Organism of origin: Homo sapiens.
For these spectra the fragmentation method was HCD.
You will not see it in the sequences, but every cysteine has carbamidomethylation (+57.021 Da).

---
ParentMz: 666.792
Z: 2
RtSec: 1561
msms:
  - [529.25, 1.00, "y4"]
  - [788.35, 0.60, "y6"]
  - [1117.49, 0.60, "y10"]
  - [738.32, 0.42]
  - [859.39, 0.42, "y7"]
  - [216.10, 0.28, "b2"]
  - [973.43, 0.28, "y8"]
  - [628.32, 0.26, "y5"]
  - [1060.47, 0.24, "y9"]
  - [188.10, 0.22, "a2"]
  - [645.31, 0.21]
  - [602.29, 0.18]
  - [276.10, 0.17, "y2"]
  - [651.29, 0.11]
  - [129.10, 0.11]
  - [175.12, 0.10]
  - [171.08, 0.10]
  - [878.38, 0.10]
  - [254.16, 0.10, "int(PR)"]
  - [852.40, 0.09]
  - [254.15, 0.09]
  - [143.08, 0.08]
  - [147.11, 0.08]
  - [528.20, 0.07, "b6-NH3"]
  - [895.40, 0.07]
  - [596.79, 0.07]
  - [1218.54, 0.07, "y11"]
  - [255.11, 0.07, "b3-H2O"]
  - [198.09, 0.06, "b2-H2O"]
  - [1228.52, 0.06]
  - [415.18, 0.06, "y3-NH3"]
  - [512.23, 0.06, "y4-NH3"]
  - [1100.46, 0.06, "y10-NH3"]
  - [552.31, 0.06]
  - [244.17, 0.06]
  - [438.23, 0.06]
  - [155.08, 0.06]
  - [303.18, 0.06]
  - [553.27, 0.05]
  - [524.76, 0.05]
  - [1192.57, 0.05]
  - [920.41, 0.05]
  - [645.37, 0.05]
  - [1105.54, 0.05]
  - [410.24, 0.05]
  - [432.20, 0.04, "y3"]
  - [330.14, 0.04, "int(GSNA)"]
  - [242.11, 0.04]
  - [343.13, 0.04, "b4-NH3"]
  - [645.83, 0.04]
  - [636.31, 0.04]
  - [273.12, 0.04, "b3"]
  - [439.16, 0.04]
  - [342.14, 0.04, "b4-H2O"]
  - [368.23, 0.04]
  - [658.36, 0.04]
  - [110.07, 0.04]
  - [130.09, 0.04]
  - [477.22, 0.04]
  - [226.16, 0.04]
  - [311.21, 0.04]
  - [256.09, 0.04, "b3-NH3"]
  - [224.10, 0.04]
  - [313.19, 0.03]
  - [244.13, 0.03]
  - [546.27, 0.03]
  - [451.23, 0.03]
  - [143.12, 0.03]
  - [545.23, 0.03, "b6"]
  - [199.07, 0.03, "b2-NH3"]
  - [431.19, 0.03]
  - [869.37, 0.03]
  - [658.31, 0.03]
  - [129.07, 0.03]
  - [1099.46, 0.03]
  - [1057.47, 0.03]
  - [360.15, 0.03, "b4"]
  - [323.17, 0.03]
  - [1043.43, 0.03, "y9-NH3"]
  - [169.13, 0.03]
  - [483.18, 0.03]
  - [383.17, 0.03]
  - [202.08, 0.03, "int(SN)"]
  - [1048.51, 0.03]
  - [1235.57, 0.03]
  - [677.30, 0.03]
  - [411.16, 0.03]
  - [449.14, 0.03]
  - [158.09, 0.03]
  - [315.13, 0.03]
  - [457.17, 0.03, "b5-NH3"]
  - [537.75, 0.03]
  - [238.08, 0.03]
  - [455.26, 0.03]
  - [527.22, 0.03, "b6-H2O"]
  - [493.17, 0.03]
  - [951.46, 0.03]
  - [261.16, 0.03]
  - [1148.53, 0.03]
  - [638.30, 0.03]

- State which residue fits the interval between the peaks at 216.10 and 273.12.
  Difference 57.02, in line with glycine (G) (residue mass 57.02).

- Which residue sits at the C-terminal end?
  Cysteine, written C.

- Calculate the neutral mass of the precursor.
  The m/z less the proton mass (1.00728), all multiplied by 2, is 1331.569 Da.

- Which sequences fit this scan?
  1. NTGSNACVPRPC | 99%